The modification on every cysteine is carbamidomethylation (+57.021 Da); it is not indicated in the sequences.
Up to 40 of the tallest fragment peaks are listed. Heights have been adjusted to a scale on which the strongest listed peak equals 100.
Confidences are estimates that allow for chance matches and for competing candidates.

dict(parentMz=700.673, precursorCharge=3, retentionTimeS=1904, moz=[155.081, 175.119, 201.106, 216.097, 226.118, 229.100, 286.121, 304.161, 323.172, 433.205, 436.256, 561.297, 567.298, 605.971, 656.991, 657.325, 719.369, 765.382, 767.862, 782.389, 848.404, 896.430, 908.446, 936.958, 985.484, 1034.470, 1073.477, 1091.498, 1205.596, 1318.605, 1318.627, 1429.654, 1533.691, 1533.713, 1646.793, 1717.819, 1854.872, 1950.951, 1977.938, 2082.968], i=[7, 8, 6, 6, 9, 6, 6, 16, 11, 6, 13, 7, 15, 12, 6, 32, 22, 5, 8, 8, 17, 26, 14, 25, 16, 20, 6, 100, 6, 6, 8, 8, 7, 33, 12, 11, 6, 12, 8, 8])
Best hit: MPGPAISQNIGGEEGTKEER [confident]
Explained intensity: 74%
Protein: Conidiation-specific protein 6 (SMACR_05208, A0A8S8ZSI3)
Protein positions: 49-68
Species: Sordaria macrospora
Cleavage: one end was not made by the enzyme
Peak assignments: 155.081 internal-PG, 175.119 y1, 201.106 a2, 216.097 internal-SQ, 226.118 internal-GPA, 229.100 b2, 286.121 b3, 304.161 y2, 323.172 internal-PGPA, 433.205 y3, 436.256 internal-PGPAI, 561.297 y4, 567.298 b6, 656.991 y19+++, 719.369 y6, 782.389 b8, 848.404 y7, 896.430 b9, 1034.470 y9, 1073.477 y10-H2O, 1091.498 y10, 1318.627 y12, 1429.654 y13-NH3, 1533.713 y14, 1646.793 y15, 1717.819 y16, 1854.872 y18-NH3, 1950.951 y19-H2O

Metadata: The sample was obtained from Sordaria macrospora. Recorded for this sample: strain: R19027 (wild type); genotype: wild type; genome: PRJNA391581; material: mycelium; time: 7 days; medium: BMM liquid medium; method: trypsin digestion, pH 8. Proteolysis: trypsin.